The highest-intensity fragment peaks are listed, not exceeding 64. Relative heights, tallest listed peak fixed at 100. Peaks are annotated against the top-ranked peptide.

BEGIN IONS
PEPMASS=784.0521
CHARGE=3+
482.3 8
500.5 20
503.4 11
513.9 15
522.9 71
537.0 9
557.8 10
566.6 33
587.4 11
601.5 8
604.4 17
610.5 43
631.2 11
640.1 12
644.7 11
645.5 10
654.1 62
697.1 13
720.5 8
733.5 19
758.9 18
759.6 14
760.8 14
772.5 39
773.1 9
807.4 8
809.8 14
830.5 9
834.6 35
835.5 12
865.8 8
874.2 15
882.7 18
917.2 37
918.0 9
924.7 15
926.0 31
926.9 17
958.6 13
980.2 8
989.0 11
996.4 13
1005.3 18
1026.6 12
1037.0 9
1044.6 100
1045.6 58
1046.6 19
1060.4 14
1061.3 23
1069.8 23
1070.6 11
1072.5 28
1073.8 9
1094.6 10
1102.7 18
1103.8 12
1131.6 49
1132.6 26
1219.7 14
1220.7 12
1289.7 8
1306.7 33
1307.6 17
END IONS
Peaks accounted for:
- y4, 503.4
- y5 +T, 604.4
- y6 +E, 733.5
- y7 +T, 834.6
- y9 +PL, 1044.6
- y9^2, 522.9
- y10 +S, 1131.6
- y10^2, 566.6
- y11^2 +F, 640.1
- y12^2 +N, 697.1
- y16^2, 882.7
- y17^2 +S, 926.0
- y19^2 +SA, 1005.3
- y20^2 +E, 1069.8
- b5, 500.5
- b6 +S, 587.4
- b9 +GDA, 830.5
- b10 +Q, 958.6
- b11 +N, 1072.5
- b11^2, 537.0
- b12 +F, 1219.7
- b12^2, 610.5
- b13 +S, 1306.7
- b13^2, 654.1
- b15^2 +PL, 758.9
- b18^2 +TET, 924.7
- b19^2 +E, 989.0
- b21^2 +LN, 1102.7
- y9-H2O, 1026.6
- b5-H2O, 482.3
- b12-H2O^2, 601.5
- b13-NH3, 1289.7
- b19-H2O^2, 980.2
- y7 M+1, 835.5
- y10 M+1, 1132.6
- b12 M+1, 1220.7
- b13 M+1, 1307.6
Best match: VIESASGDAQNFSPLTETELNK
ID confidence: 0.99
PTMs: none
Cleavages seen: 15 of 21
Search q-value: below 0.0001
Precursor neutral mass: 2349.134 Da
Order taken from the database: V1-I2, S4-A5, G7-A9, P14-L15, L20-N21

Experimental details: Species in the dataset: Bathymodiolus thermophilus and Bathymodiolus azoricus. The sample: material: gill tissue. Proteolytic enzyme: trypsin. MS2 resolution: low (0.5 m/z tolerance).